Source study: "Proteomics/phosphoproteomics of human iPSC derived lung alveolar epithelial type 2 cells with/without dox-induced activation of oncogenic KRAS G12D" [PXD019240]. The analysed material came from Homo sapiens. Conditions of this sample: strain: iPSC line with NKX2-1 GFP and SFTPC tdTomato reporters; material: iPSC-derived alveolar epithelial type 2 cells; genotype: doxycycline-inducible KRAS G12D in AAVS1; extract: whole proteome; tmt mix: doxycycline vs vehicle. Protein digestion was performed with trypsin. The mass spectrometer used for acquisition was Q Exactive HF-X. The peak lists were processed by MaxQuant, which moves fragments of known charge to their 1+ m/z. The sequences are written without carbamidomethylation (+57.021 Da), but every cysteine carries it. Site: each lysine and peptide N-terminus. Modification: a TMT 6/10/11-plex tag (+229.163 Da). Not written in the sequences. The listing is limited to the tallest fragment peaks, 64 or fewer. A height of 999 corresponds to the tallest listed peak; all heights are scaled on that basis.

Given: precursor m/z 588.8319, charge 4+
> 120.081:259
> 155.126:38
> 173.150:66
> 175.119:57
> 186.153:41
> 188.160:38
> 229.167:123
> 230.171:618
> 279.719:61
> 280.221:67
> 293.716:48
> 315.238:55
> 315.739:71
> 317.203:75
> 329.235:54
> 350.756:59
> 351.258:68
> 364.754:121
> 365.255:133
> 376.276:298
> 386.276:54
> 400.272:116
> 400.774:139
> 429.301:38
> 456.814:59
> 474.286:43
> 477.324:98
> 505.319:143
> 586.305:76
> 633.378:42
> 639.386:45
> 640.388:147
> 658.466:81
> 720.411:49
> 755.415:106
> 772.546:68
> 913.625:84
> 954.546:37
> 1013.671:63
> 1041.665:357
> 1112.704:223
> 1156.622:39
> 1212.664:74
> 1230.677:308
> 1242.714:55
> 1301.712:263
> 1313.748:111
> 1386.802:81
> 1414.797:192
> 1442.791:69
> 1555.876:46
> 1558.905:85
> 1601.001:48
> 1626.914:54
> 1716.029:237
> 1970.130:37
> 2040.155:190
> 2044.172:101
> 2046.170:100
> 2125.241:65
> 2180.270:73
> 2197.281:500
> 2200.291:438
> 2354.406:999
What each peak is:
imm. F: 120.08
cleaved tag: 230.17
b1: 317.20
y1: 376.28
y2: 505.32
b4: 586.31
y3: 633.38
y4: 720.41
b8-18: 1212.66
b8: 1230.68
b9: 1301.71
a10: 1386.80
b10: 1414.80
ID: SPGDTAKDALFASQEK [99%]
Modified residues: only the fixed ones; Elemental formula: C95[13C]12H173N22[15N]3O33; Precursor error: +1.9 ppm; Share of listed intensity explained: 29%; Bond coverage: 9 of 15; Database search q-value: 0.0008; Protein: Peroxisomal biogenesis factor 19 (PEX19, P40855); Neutral mass: 2351.298 Da